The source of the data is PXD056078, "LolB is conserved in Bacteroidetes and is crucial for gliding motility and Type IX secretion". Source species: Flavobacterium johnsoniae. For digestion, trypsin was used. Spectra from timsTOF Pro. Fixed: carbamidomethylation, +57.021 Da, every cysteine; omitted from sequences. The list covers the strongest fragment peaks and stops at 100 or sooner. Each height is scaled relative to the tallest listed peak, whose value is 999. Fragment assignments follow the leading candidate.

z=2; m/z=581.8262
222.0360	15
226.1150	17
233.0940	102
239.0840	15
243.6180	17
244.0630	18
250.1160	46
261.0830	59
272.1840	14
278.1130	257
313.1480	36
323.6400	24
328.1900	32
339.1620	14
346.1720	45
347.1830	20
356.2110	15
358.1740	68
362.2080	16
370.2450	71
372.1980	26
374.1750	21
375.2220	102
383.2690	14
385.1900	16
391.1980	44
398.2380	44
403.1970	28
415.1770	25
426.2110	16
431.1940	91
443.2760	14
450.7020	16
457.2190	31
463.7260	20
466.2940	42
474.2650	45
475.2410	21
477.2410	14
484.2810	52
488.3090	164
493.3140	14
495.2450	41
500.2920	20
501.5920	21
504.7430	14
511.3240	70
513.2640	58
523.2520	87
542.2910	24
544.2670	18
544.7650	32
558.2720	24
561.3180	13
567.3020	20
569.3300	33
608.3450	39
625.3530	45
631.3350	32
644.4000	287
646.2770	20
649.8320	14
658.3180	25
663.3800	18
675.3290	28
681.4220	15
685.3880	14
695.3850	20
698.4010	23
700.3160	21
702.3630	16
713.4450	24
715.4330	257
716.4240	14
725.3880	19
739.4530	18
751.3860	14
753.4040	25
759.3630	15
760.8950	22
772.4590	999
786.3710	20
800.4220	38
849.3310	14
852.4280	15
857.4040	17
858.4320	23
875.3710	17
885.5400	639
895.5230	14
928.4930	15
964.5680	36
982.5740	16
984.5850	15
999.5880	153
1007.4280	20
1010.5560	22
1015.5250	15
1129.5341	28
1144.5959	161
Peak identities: y8 = 772.4590, y9 = 885.5400, y6 = 644.4000, b2 = 278.1130, y7 = 715.4330, y4 = 488.3090, y10 = 999.5880, y3 = 375.2220, b4-NH3 = 431.1940, b2-NH3 = 261.0830, a2 = 250.1160, b3 = 391.1980, b7-NH3 = 658.3180, b6-H2O = 558.2720, y7-NH3 = 698.4010, b3-NH3 = 374.1750, y10 2+ = 500.2920, y10-NH3 = 982.5740, y9 2+ = 443.2760
Peptide call: YNLGAGVLLDK, 99%
Modified residues: none | Molecular formula: C53H87N13O16 | Precursor mass error: -1.3 ppm | Share of listed intensity explained: 59% | Backbone bonds with an ion: 7 of 10 | Organism: Flavobacterium johnsoniae | Neutral mass: 1161.638 Da